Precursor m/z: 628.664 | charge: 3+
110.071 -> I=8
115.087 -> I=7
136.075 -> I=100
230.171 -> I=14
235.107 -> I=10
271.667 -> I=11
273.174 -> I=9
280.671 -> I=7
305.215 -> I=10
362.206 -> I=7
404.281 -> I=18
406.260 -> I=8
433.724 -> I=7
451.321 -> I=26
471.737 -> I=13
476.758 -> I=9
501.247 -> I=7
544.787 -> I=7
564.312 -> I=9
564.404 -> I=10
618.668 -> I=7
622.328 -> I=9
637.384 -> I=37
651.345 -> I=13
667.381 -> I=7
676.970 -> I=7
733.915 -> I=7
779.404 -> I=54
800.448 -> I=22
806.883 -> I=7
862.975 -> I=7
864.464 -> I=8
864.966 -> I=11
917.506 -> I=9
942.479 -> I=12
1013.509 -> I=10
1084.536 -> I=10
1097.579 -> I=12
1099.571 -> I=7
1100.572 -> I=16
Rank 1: (tmtpro)-VC(cam)SQYAAYGEK(tmtpro)
Reliability: confident
Elemental formula: C71[13C]14H132N16[15N]4O25S; Intensity explained: 59%; Backbone bonds with an ion: 9 of 10; Observed mass: 1882.970 Da; Order not shown by the fragments: G9-E10
Fragment ions: 136.075 = Imm-Y | 235.107 = internal YA | 305.215 = tag ion | 404.281 = b1 | 451.321 = y1 | 544.787 = y7-NH3++ | 564.312 = b2 | 637.384 = y3 | 651.345 = b3 | 779.404 = b4 | 800.448 = y4 | 942.479 = b5 | 1013.509 = b6 | 1084.536 = b7

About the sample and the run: Taxonomy: Homo sapiens. Recorded for this sample: run type: fraction series; material: spinal cord tissue; extract: high-pH reversed-phase peptide fraction; fraction: 87. Protease used: trypsin. Instrument used: Orbitrap Astral. Fragmentation used: HCD.